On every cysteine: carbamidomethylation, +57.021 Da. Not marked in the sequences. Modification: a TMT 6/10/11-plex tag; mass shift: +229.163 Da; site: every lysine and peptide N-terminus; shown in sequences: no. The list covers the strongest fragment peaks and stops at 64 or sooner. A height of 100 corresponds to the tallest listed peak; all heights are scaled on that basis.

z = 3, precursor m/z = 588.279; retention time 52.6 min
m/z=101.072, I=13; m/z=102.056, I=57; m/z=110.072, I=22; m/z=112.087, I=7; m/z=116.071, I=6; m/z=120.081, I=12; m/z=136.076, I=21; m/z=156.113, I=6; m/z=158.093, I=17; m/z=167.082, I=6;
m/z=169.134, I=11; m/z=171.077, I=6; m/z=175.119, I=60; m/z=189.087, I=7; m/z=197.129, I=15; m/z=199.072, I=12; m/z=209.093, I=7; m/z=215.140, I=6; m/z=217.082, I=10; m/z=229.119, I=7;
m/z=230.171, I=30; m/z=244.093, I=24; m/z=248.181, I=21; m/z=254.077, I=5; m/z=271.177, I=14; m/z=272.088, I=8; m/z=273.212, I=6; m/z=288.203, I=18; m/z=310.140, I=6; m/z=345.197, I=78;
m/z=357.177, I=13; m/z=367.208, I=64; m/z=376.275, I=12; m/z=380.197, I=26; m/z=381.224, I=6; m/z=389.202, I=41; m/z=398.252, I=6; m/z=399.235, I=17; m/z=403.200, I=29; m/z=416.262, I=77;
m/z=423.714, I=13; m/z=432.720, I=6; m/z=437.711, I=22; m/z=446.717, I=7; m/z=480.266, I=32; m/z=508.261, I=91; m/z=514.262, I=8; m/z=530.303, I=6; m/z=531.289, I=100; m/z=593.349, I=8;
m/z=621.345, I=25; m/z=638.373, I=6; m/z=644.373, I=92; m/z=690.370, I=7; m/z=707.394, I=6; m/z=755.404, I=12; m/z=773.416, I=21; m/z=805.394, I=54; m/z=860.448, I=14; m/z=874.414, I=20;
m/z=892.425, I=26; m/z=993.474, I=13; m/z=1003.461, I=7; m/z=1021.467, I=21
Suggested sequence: DYLSDS(ph)ELN(deam)QLR, good, 90%
Calculated monoisotopic mass: 1761.8025 Da | Protein: Protein bassoon (Bsn, O88737) | Organism: Mus musculus | Residues whose order the peaks leave open: S4-S6
Matched peaks: 101.07 is Imm-Q, 102.06 is Imm-E, 112.09 is Imm-R-NH3, 136.08 is Imm-Y, 158.09 is y1-NH3, 175.12 is y1, 229.12 is internal-LN(deam), 230.17 is tag ion, 244.09 is internal-N(deam)Q, 271.18 is y2-NH3, 288.20 is y2, 345.20 is b1, 357.18 is internal-LN(deam)Q, 398.25 is y3-H2O, 399.24 is y3-NH3, 416.26 is y3, 480.27 is a2, 508.26 is b2, 514.26 is y4-NH3, 531.29 is y4, 593.35 is a3, 621.35 is b3, 644.37 is y5, 690.37 is b4-H2O, 755.40 is y6-H2O, 773.42 is y6, 805.39 is b5-H2O, 892.43 is b6-H3PO4, 1021.47 is b7-H3PO4

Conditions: This sample is of Mus musculus origin. Recorded for this sample: method: TMT labelled, phosphopeptide enrichment, LC-MS/MS. Protease: trypsin. MS2 fragmentation method: HCD.